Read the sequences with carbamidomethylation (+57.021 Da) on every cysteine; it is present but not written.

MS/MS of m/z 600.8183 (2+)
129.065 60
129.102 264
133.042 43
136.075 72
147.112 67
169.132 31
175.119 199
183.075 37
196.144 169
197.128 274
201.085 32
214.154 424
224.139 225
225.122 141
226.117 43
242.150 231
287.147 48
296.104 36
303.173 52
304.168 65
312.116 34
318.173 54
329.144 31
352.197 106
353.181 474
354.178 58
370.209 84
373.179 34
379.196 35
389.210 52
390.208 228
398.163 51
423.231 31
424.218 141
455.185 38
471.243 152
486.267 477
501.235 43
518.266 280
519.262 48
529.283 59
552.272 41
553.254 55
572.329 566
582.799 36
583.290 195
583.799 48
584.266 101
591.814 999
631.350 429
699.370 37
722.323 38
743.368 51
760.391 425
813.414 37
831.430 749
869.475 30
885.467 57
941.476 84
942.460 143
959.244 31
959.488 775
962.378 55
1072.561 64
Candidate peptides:
* QLQAELQSQR 99%
PTMs: none
Chemical formula: C49H85N17O18
Calculated mass: 1199.6258 Da
Precursor error: -3.2 ppm
Matched intensity: 67%
Order not fixed by the main ion series: none
Assignments:
175.119  y1
303.173  y2
390.208  y3
518.266  y4
631.350  y5
760.391  y6
831.430  y7
959.488  y8
1072.561  y9
242.150  b2
370.209  b3
373.179  y3-NH3
501.235  y4-NH3
743.368  y6-NH3
813.414  y7-H2O
941.476  y8-H2O
942.460  y8-NH3
471.243  y8-H2O++
224.139  b2-H2O
225.122  b2-NH3
352.197  b3-H2O
353.181  b3-NH3
423.231  b4-H2O
424.218  b4-NH3
552.272  b5-H2O
553.254  b5-NH3
214.154  a2
591.814  p-H2O++
183.075  AE-H2O internal
201.085  AE internal
329.144  QAE internal

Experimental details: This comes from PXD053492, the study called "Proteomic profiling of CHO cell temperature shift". The sample analysed here came from Cricetulus griseus. Experimental condition: strain: CHO-K1 (monoclonal antibody producing); material: cells; medium: SFM-II; treatment: temperature shift to 31 °C. Digestion of the proteins employed trypsin. Measured on Orbitrap Eclipse (HCD).